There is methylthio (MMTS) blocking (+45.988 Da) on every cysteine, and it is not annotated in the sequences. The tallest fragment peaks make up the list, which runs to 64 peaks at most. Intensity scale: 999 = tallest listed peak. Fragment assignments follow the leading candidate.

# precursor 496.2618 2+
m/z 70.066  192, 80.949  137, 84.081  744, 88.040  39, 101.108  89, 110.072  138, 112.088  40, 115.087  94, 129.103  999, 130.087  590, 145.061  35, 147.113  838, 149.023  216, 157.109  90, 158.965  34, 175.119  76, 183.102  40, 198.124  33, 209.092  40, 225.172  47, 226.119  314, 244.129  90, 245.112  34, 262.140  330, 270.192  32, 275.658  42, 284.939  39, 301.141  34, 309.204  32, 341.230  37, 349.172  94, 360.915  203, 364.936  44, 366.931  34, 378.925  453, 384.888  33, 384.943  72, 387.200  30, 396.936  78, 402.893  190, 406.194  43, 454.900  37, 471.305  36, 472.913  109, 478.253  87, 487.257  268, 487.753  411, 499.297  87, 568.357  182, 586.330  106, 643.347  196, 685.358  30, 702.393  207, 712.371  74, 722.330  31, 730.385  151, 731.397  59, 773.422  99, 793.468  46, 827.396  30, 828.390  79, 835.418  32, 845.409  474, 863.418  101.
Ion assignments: 147.113 -> y1 | 262.140 -> y2 | 349.172 -> y3 | 406.194 -> y4 | 722.330 -> y8 | 835.418 -> y9 | 270.192 -> b2 | 341.230 -> b3 | 499.297 -> b5 | 586.330 -> b6 | 643.347 -> b7 | 730.385 -> b8 | 845.409 -> b9 | 129.103 -> y1-H2O | 130.087 -> y1-NH3 | 244.129 -> y2-H2O | 245.112 -> y2-NH3 | 712.371 -> b8-H2O | 827.396 -> b9-H2O | 828.390 -> b9-NH3 | 471.305 -> a5 | 702.393 -> a8 | 487.257 -> precursor-H2O++ | 487.753 -> precursor-NH3++ | 145.061 -> SG internal | 84.081 -> Imm-K-NH3 | 88.040 -> Imm-D | 101.108 -> Imm-K | 112.088 -> Imm-R-NH3
Suggested sequence: RLAGTSGSDK
Estimated probability: 99%
Not ruled out: none found
Matched intensity: 64%
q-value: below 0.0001
Taxon: Homo sapiens
Observed mass: 990.509 Da
Residues the ladder does not order: G4-T5

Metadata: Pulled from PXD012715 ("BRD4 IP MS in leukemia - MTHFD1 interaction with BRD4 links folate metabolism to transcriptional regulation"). Derived from Homo sapiens. Proteins were subjected to digestion with trypsin. Note that the data were acquired on Q Exactive with HCD fragmentation.